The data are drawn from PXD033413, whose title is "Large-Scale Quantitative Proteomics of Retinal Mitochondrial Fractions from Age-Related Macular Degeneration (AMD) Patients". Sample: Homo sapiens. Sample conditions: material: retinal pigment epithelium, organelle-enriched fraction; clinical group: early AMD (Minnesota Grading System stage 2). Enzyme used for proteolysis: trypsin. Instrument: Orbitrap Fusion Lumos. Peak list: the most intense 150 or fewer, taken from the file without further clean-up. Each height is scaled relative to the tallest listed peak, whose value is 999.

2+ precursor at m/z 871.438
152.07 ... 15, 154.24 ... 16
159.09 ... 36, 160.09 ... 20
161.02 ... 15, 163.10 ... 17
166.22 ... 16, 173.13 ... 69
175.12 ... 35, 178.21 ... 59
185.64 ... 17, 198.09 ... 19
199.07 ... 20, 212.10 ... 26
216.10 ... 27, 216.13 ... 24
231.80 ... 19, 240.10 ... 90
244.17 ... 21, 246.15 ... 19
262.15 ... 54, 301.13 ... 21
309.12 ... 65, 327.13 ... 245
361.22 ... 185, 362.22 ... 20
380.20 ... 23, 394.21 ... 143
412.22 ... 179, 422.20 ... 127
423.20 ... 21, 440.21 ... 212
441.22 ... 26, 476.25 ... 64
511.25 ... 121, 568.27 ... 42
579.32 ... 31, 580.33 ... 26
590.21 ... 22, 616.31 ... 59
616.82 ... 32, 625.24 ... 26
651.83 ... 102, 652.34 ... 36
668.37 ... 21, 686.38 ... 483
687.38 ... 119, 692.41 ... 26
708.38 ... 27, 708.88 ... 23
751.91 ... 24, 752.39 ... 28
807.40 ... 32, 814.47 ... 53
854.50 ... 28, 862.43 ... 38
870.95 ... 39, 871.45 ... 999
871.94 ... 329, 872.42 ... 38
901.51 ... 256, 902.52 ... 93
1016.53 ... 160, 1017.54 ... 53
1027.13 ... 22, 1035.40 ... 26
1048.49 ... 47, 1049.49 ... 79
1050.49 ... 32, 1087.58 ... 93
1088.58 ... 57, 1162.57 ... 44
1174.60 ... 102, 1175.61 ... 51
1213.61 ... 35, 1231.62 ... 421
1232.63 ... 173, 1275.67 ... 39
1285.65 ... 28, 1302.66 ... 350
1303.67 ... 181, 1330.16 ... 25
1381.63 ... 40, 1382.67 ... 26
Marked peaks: y1 +R = 175.12, y2 +S = 262.15, y3 +V = 361.22, y4 +D = 476.25, y6 +PI = 686.38, y7 +K = 814.47, y8 +S = 901.51, y9 +D = 1016.53, y10 +A = 1087.58, y11 +S = 1174.60, y12 +G = 1231.62, y12^2+ = 616.31, y13 +A = 1302.66, y13^2+ = 651.83, y14^2+ +I = 708.38, b2 +[-17.0265]-QQ = 240.10, b3 +S = 327.13, b4 +I = 440.21, b5 +A = 511.25, b6 +G = 568.27, y6-18 = 668.37, y12-18 = 1213.61, y13-17 = 1285.65, y16-17^2+ = 807.40, b3-18 = 309.12, b4-18 = 422.20, a2 = 212.10, a4 = 412.22, precursor-18^2+ = 862.43, int(QS-18) = 198.09, int(QS) = 216.10, int(SK) = 216.13, y3 isotope = 362.22, b4-18 isotope = 423.20, b4 isotope = 441.22, y12^2+ isotope = 616.82, y6 isotope = 687.38, y14^2+ isotope = 708.88, y8 isotope = 902.52, y9 isotope = 1017.54, y10 isotope = 1088.58, y11 isotope = 1175.61, y12 isotope = 1232.63, y13 isotope = 1303.67
Potential peptides: {"[-17.0265]-QQSIAGSADSKPIDVSR": "99%"}
Chemical formula: C72H120N22O28
Calculated monoisotopic mass: 1740.8642 Da
Intensity explained: 64%
Cleavages seen: 14 of 16
Source protein: Aminoacyl tRNA synthase complex-interacting multifunctional protein 1 (AIMP1, Q12904)
Observed mass: 1740.861 Da
Residues whose order the peaks leave open: Q1-Q2, P12-I13